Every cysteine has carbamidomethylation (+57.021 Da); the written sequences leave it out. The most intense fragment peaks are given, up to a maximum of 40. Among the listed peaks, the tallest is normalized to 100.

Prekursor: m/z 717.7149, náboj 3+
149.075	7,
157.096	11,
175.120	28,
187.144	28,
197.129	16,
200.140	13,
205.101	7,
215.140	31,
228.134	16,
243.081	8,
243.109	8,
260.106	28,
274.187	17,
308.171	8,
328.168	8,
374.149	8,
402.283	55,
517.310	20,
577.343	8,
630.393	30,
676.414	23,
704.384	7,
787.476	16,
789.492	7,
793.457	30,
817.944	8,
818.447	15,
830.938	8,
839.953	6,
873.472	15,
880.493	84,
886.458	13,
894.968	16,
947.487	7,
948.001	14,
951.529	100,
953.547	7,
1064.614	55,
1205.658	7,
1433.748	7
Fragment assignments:
m/z 175.120: y1
m/z 274.187: y2
m/z 402.283: y3
m/z 517.310: y4
m/z 630.393: y5
m/z 793.457: y6
m/z 880.493: y7
m/z 951.529: y8
m/z 1064.614: y9
m/z 215.140: b2
m/z 1433.748: y12-NH3
m/z 830.938: y14-NH3^2
m/z 894.968: y15-NH3^2
m/z 197.129: b2-H2O
m/z 328.168: b3-H2O
m/z 187.144: a2
m/z 200.140: int(NL-CO)
m/z 228.134: int(NL)
m/z 243.109: int(QN)
m/z 260.106: int(MQ)
m/z 374.149: int(MQN)
Plausible peptides:
#1 LTMQNLNDR[+0.9840]LASYLDKVR, 35%
#2 LTMQNLN[+0.9840]DRLASYLDKVR, 20%
#3 LTMQN[+0.9840]LNDRLASYLDKVR, 15%
#4 ITMQN[+0.9840]LNDRLASYLDKVR, 15%
Measured neutral mass: 2150.123 Da

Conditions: Source organism: Homo sapiens. Experimental condition: material: colon mucosa biopsy; clinical group: rheumatoid arthritis, gastrointestinal healthy; method: label-free LC-MS/MS, Q Exactive Plus, positive DDA. Protease used: trypsin. The spectra were recorded with HCD fragmentation.